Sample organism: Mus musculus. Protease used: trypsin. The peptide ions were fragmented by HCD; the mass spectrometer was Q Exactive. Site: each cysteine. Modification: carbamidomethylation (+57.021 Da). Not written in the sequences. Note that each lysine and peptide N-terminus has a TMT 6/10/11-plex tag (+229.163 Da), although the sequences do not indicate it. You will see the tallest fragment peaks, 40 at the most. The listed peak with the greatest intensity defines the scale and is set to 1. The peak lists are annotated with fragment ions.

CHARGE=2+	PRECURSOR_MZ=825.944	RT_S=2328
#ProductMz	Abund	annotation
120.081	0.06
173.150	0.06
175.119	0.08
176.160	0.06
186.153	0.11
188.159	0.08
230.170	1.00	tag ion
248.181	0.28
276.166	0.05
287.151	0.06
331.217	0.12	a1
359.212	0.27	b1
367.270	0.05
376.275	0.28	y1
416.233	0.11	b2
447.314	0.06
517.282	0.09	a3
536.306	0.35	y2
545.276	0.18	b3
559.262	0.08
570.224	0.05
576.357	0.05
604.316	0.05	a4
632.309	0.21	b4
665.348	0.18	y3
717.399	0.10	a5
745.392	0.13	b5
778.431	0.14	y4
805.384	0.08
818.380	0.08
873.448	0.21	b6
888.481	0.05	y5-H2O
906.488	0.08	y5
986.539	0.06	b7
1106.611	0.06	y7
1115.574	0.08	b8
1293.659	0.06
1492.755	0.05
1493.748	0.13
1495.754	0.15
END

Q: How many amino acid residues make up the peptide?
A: A total of 10 residues.

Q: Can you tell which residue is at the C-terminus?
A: Lysine, written K.

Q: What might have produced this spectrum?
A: Q(+0.98)GESIQLECK, secure

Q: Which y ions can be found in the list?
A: y1, y2, y3, y4, y5 and y7.

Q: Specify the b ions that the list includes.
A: b1, b2, b3, b4, b5, b6, b7 and b8.

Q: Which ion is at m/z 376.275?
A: For m/z 376.275, the assignment is y1: the last residue (K), charge 1+.